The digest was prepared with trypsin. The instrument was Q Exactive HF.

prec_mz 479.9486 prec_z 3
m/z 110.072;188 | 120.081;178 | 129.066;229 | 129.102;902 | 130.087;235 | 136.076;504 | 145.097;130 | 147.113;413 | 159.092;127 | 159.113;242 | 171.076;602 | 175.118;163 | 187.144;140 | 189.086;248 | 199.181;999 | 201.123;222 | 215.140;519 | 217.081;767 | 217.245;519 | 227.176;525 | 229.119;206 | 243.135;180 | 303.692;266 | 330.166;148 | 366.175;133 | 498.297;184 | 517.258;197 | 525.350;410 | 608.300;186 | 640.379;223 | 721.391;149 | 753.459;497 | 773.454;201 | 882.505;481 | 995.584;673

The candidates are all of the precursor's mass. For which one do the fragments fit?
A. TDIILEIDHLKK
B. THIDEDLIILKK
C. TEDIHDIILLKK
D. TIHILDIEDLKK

(A)

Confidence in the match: 99%
Peak assignments: [(147.113, "y1 +K"), (525.350, "y4 +HLK"), (640.379, "y5 +D"), (753.459, "y6 +I"), (882.505, "y7 +E"), (995.584, "y8 +L"), (498.297, "y8^2"), (217.081, "b2 +TD"), (330.166, "b3 +I"), (129.102, "y1-H2O"), (130.087, "y1-NH3"), (189.086, "a2"), (366.175, "int IDH"), (110.072, "imm(H)")]